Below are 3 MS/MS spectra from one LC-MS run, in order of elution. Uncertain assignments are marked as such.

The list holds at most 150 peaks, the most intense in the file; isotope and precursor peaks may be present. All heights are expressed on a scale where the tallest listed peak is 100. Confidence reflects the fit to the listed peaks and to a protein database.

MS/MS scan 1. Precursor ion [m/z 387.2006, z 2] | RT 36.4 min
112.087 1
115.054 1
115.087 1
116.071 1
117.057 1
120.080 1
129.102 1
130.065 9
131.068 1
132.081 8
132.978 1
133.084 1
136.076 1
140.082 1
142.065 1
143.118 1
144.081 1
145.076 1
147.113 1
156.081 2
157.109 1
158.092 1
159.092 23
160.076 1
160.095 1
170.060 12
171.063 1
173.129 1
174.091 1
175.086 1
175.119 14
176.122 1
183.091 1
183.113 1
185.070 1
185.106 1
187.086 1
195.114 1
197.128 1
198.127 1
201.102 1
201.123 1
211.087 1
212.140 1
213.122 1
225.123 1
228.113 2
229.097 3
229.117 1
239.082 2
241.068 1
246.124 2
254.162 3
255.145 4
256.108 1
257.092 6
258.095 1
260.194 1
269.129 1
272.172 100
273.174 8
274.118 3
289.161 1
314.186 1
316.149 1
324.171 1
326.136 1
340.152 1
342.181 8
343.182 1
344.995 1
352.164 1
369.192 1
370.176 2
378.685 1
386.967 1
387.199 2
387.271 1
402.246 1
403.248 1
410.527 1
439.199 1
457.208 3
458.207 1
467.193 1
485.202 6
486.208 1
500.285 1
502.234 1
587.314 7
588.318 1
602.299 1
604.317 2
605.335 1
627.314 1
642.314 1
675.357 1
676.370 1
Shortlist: {"WSIDPR": 0.75, "WSLDPR": 0.15}
Annotated peaks, taking the likeliest candidate:
112.087,immonium R-NH3
157.109,y1-H2O
158.092,y1-NH3
159.092,immonium W
160.095,immonium W M+1
173.129,int(SI-CO)
175.119,y1
176.122,y1 M+1
183.113,int(SI-H2O)
201.123,int(SI)
229.117,int(ID)
246.124,a2
254.162,y2-H2O
255.145,y2-NH3
256.108,b2-H2O
272.172,y2
273.174,y2 M+1
274.118,b2
316.149,int(SID)
369.192,b3-H2O
370.176,y3-NH3
378.685,prec-NH3++
387.199,prec++
500.285,y4
502.234,b4
587.314,y5
588.318,y5 M+1

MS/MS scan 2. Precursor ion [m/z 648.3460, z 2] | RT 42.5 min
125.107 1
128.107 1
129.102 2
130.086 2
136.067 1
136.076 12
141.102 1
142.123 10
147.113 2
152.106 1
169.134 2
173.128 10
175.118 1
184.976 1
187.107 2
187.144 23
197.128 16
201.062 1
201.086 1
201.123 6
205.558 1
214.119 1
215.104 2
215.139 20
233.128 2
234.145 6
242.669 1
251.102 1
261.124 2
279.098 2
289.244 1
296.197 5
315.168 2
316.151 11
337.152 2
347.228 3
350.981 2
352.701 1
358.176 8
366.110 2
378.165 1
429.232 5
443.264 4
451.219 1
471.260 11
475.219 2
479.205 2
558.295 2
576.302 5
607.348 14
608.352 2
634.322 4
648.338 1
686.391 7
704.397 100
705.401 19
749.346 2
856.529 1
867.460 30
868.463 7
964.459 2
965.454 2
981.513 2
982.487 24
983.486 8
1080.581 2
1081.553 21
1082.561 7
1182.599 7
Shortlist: {"ITVN(+0.98)YPPYISK": 0.99}
Chemical formula: C62H94N12O18
Stretches of unproven order: P7-Y8
Annotated peaks:
129.102,y1-H2O
130.086,y1-NH3
136.076,immonium Y
147.113,y1
173.128,int(TV-CO)
187.107,int(VN(+0.98)-CO)
187.144,a2
197.128,b2-H2O
201.123,int(TV)
215.104,int(VN(+0.98))
215.139,b2
233.128,int(YP-CO)
234.145,y2
251.102,int(N(+0.98)Y-CO)
261.124,int(YP)
279.098,int(N(+0.98)Y)
296.197,b3-H2O
316.151,int(TVN(+0.98))
347.228,y3
352.701,y6++
358.176,int(YPP)
378.165,int(VN(+0.98)Y)
429.232,b4
471.260,int(PPYI)
475.219,int(VN(+0.98)YP)
558.295,int(PPYIS)
607.348,y5
608.352,y5 M+1
686.391,y6-H2O
704.397,y6
705.401,y6 M+1
867.460,y7
868.463,y7 M+1
982.487,y8
983.486,y8 M+1
1081.553,y9
1082.561,y9 M+1
1182.599,y10

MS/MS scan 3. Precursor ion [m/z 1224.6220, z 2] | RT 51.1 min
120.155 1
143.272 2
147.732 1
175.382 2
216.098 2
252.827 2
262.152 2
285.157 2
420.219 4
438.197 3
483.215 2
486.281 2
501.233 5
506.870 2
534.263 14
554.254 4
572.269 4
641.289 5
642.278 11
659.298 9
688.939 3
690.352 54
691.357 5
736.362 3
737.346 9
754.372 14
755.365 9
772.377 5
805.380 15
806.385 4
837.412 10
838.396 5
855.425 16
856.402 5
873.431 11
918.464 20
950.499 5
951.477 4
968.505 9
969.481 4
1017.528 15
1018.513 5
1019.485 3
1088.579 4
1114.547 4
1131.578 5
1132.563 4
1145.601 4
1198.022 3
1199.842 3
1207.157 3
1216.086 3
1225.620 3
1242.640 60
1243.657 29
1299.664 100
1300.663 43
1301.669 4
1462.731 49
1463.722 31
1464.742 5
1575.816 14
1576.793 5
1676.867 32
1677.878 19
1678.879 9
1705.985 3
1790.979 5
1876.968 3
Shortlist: {"LGNTN(+0.98)ASITLYGPGAVIDGVNSASR": 0.95}
Chemical formula: C104H170N30O38
Stretches of unproven order: L1-N3, T4-N5, G19-V20, S22-A23, S24-R25
Annotated peaks:
216.098,int(NT)
262.152,y2
285.157,b3
420.219,y4
483.215,b5-H2O
501.233,b5
534.263,y5
554.254,b6-H2O
572.269,b6
641.289,b7-H2O
642.278,b7-NH3
659.298,b7
690.352,y7
691.357,y7 M+1
754.372,b8-H2O
755.365,b8-NH3
772.377,b8
805.380,y8
806.385,y8 M+1
855.425,b9-H2O
856.402,b9-NH3
873.431,b9
918.464,y9
968.505,b10-H2O
969.481,b10-NH3
1017.528,y10
1088.579,y11
1131.578,b11-H2O
1132.563,b11-NH3
1145.601,y12
1242.640,y13
1299.664,y14
1300.663,y14 M+1
1301.669,y14 M+2
1462.731,y15
1463.722,y15 M+1
1575.816,y16
1676.867,y17
1677.878,y17 M+1
1678.879,y17 M+2
1876.968,y19

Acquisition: Sample from Homo sapiens. The peptides come from proteins digested with trypsin. The method of fragmentation was HCD.